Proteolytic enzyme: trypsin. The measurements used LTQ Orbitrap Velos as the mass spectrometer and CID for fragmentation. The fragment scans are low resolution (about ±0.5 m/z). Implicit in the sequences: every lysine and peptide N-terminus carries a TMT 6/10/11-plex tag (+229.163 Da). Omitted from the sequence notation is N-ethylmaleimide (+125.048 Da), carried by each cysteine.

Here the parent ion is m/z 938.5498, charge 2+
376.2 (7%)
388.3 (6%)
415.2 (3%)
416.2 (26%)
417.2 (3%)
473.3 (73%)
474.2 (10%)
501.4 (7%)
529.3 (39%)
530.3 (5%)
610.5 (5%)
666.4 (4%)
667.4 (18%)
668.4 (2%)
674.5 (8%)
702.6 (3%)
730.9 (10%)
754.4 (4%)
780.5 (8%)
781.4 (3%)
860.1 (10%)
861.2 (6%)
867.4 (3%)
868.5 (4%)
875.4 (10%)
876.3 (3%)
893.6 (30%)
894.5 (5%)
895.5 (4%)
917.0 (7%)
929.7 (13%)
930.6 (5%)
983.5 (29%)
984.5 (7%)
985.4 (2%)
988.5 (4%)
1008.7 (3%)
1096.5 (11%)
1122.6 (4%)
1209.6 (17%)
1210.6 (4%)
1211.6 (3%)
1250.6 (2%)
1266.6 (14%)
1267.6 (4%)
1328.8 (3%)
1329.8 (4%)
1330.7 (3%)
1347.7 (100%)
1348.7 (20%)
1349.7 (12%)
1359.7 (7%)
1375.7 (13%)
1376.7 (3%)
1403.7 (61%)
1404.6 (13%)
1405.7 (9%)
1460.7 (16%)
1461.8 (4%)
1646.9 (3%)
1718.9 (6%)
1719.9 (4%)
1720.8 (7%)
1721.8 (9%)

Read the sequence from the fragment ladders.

The precursor appears at m/z 938.5498 with charge 2+; its neutral mass is 1875.085 Da.

y ladder from the C-terminus, baseline water + proton = 19.018:
y1 376.2: +357.2 = K(+229.16)
y2 473.3: +97.1 = P
y3 610.5: +137.2 = H
y4 667.4: +56.9 = G
y5 780.5: +113.1 = L/I
y6 893.6: +113.1 = L/I
y7 1008.7: +115.1 = D
y8 1122.6: +113.9 = N
y9 1250.6: +128.0 = Q
y10 1347.7: +97.1 = P
y11 1460.7: +113.0 = L/I
Beyond the last y ion, up to the whole peptide (MH+): 415.4 = W with the terminal +229.16

b series | from N-terminus | start H+ (1.007):
b1 416.2: +415.2 = W with the terminal +229.16
b2 529.3: +113.1 = L/I
b4 754.4: +225.1 = tentatively P + Q, order unknown
b5 868.5: +114.1 = N
b6 983.5: +115.0 = D
b7 1096.5: +113.0 = L/I
b8 1209.6: +113.1 = L/I
b9 1266.6: +57.0 = G
b10 1403.7: +137.1 = H
End of the b ladder to MH+ - H2O: 454.4 = tentatively K(+229.16) + P, order unknown

The matched sequence, WLPQNDLLGHPK, has a theoretical mass of 1875.077 Da. The ladders do not distinguish L from I.

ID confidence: fairly high, 90%
Lower-ranked matches: WIPQNDLLGHPK (very low, 5%)
Annotated peaks for the first candidate:
y1 376.2
a1 388.3
b1 416.2
b1 isotope 417.2
y2 473.3
y2 isotope 474.2
a2 501.4
b2 529.3
b2 isotope 530.3
y3 610.5
y4 667.4
y4 isotope 668.4
y10++ 674.5
y11++ 730.9
b4 754.4
y5 780.5
y5 isotope 781.4
b5 868.5
y6 893.6
y6 isotope 894.5
prec-H2O++ 929.7
b6 983.5
b6 isotope 984.5
y7 1008.7
b7 1096.5
y8 1122.6
b8 1209.6
b8 isotope 1210.6
y9 1250.6
b9 1266.6
b9 isotope 1267.6
y10-H2O 1329.8
y10 1347.7
y10 isotope 1348.7
a10 1375.7
b10 1403.7
b10 isotope 1404.6
y11 1460.7
y11 isotope 1461.8